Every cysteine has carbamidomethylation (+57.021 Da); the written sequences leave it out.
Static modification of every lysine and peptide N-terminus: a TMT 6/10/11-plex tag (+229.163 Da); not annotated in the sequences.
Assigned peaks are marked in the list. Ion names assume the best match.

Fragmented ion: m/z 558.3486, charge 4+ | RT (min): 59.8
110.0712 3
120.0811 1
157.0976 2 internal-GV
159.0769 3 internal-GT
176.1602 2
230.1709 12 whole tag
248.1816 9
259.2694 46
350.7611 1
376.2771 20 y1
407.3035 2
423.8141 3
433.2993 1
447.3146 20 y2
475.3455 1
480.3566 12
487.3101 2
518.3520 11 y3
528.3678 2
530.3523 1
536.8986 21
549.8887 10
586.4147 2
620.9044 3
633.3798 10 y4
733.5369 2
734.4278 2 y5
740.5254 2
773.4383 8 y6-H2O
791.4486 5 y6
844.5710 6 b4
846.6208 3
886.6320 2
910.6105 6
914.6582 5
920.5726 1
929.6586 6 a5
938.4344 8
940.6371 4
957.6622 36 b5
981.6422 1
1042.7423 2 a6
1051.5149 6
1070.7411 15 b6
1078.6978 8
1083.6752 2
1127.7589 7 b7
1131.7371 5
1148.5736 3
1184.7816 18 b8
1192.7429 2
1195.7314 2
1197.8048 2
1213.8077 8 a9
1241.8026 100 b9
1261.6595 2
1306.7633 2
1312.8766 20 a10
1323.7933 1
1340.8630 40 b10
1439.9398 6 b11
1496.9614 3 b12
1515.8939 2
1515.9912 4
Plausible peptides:
1. GKVTIIGGGVVGTN(deam)AAK: 99%
PTMs: deamidation on N14
Chemical formula: C91[13C]12H179N22[15N]3O28
Precursor mass error: -0.5 ppm
Matched intensity: 64%
Protein: Alanine dehydrogenase (ald, Q08352)
Location: 167-183
Organism: Bacillus subtilis
Precursor neutral mass: 2229.365 Da

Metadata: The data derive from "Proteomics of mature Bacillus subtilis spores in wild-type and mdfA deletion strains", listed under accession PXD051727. This sample is of Bacillus subtilis PY79 origin. Conditions of this sample: strain: PY79; material: mature spores; extract: high pH reversed-phase peptide fraction; fraction: 7. enzyme=trypsin. The spectra were recorded on Orbitrap Fusion.